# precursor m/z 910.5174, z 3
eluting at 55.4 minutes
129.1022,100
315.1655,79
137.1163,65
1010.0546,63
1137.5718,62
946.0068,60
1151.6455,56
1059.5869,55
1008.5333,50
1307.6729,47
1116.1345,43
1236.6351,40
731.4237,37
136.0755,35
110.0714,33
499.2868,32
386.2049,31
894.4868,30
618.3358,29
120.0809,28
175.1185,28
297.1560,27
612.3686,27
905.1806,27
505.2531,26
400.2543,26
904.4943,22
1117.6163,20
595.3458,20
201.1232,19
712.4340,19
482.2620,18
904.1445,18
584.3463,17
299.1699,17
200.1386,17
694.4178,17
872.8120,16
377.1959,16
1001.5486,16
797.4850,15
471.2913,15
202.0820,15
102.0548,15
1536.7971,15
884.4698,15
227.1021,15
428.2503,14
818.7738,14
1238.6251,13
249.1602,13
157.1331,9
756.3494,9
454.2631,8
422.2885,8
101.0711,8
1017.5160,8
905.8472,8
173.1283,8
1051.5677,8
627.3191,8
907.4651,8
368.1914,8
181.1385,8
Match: LSNLALVKPEKTKAVENYLIQMAR
Certainty: 99%
Other possibilities: nothing close
Modifications: none
Formula: C122H209N33O35S
Monoisotopic mass: 2728.5310 Da
Mass error: -0.2 ppm
Backbone bonds with an ion: 18 of 23
From protein: Programmed cell death protein 5 (PDCD5, O14737)
Residues: 56-79
Neutral mass: 2728.530 Da
Peak annotations:
mz,ion
175.1185,y1
377.1959,y3
505.2531,y4
618.3358,y5
731.4237,y6
894.4868,y7
1008.5333,y8
1137.5718,y9
1236.6351,y10
1307.6729,y11
1536.7971,y13
946.0068,y16++
1010.0546,y17++
1059.5869,y18++
1116.1345,y19++
1151.6455,y20++
201.1232,b2
315.1655,b3
428.2503,b4
499.2868,b5
612.3686,b6
1001.5486,y17-NH3++
297.1560,b3-H2O
482.2620,b5-NH3
595.3458,b6-NH3
694.4178,b7-NH3
173.1283,a2
400.2543,a4
471.2913,a5
200.1386,internal KA
202.0820,internal SN
227.1021,internal PE
299.1699,internal NLA
386.2049,internal SNLA
454.2631,internal VKPE
101.0711,imm. Q
102.0548,imm. E
136.0755,imm. Y

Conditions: This one is from Homo sapiens. Recorded for this sample: material: cell lysate; method: SILAC, Q Exactive; silac pair: MCF-10A vs MCF-7. The protein sample was treated with trypsin for digestion. Fragmentation technique: HCD.